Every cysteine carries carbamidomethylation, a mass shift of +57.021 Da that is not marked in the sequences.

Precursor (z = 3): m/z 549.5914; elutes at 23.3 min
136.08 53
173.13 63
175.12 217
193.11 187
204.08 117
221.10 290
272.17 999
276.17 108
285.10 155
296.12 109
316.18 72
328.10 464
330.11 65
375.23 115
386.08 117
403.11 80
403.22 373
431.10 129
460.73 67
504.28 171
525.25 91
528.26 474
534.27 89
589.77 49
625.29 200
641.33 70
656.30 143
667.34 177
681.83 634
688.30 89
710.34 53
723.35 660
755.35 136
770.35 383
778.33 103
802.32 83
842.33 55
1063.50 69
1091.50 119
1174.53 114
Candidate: HM[+15.9949]LAEEDFTREPR (confidence 0.99)
Mods: oxidation on M2
Chemical formula: C69H107N21O24S
Error: +0.3 ppm
Explained intensity: 61%
Bonds covered: 9 of 12
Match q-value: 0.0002
Organism: Mus musculus
Peak assignments: 272.17: y_2, 723.35: y_12-CH4SO++, 681.83: y_11++, 528.26: prec-CH4SO+++, 403.22: y_6++, 221.10: b_2-CH4SO, 175.12: y_1, 625.29: y_10++, 285.10: b_2, 755.35: y_12++, 778.33: b_7-CH4SO, 525.25: y_8++, 534.27: b_5-CH4SO, 688.30: b_11++, 641.33: y_5-NH3, 460.73: y_7++, 842.33: b_7, 589.77: y_9++

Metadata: The material is from Mus musculus. GFP nanobody immunoisolation; DTT reduction, IAA alkylation, TCA/acetone precipitation, trypsin/LysC digestion, HLB desalting; 20% of peptides analysed by nano-LC-MS/MS on a Q Exactive Plus with an 85 min gradient. Peptides were produced with trypsin as the protease. Fragmentation: HCD.